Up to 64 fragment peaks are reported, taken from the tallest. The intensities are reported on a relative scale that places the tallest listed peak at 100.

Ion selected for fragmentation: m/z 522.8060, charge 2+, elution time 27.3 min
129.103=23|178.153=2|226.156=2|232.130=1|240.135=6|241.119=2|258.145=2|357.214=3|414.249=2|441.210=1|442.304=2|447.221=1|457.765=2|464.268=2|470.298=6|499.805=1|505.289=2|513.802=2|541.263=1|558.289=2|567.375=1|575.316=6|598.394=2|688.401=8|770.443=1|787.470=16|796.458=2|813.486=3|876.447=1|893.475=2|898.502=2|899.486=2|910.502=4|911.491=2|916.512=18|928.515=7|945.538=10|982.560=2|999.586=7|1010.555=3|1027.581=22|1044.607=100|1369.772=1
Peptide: KEVIKTNNV, probability 0.99
Mods: none
Elemental formula: C45H81N13O15
Theoretical neutral mass: 1043.5975 Da
Backbone bonds with an ion: 7 of 8
Source protein: Coatomer subunit beta (COPB1, P53618)
Residues: 362-370
Organism: Homo sapiens
What each peak is:
- y2, 232.130
- y4, 447.221
- y5, 575.316
- y6, 688.401
- y7, 787.470
- y8, 916.512
- b2, 258.145
- b3, 357.214
- b4, 470.298
- b5, 598.394
- b7, 813.486
- b8^2, 464.268
- y5-17, 558.289
- y7-17, 770.443
- y8-18, 898.502
- y8-17, 899.486
- b2-18, 240.135
- b2-17, 241.119
- b7-17, 796.458
- b8-17, 910.502
- a4, 442.304
- precursor-18^2, 513.802
- precursor, 1044.607

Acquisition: The biological source of the sample is Homo sapiens. Conditions of this sample: strain: ECN90 beta-cell line; material: pancreatic beta cells; treatment: interferon-alpha; fraction: odd HPLC fractions pool. Digestion enzyme: none used. Data acquired on Q Exactive HF.